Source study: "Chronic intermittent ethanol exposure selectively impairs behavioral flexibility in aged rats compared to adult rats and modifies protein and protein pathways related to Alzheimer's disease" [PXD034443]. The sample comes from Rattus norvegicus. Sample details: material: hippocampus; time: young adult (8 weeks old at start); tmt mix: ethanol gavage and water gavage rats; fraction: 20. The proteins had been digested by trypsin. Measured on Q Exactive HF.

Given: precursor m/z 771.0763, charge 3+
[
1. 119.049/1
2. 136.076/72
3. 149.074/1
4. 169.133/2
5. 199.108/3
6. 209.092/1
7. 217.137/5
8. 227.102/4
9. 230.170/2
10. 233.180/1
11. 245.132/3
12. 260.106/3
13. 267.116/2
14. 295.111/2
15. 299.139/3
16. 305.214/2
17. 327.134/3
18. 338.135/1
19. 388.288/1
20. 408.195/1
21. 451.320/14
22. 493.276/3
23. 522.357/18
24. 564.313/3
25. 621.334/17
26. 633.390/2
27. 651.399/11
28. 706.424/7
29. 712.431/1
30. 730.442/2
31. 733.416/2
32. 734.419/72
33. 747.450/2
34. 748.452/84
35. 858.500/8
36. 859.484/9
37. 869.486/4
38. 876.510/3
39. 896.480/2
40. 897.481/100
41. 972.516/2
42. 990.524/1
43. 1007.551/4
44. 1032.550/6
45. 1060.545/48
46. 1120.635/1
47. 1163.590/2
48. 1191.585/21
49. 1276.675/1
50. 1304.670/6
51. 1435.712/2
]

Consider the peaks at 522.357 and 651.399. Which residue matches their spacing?
The gap is 129.042, which matches glutamate (E), residue mass 129.043.

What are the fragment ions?
451.320 y1 | 522.357 y2 | 651.399 y3 | 748.452 y4 | 876.510 y5 | 1007.551 y6 | 1120.635 y7 | 493.276 b2 | 564.313 b3 | 621.334 b4 | 734.419 b5 | 897.481 b6 | 1060.545 b7 | 1191.585 b8 | 1304.670 b9 | 1435.712 b10 | 633.390 y3-H2O | 730.442 y4-H2O | 858.500 y5-H2O | 859.484 y5-NH3 | 990.524 y6-NH3 | 706.424 a5 | 869.486 a6 | 1032.550 a7 | 1163.590 a8 | 1276.675 a9 | 199.108 int(PE-CO) | 209.092 int(PE-H2O) | 217.137 int(ML-CO) | 227.102 int(PE) | 245.132 int(ML) | 260.106 int(MQ) | 267.116 int(YM-CO) | 295.111 int(YM) | 299.139 int(YY-CO) | 327.134 int(YY) | 408.195 int(YML) | 136.076 Y immonium | 305.214 intact tag

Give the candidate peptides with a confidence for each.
{"(tmtpro)-GMAGIYYMLMQPEAK(tmtpro)": 0.99}

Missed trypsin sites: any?
No.

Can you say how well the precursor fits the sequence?
Since the calculated m/z is 771.0763, the error works out to 0.0 ppm.

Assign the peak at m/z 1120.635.
The annotation at m/z 1120.635 is y7, which stands for the last 7 residues (LMQPEAK), charge 1+.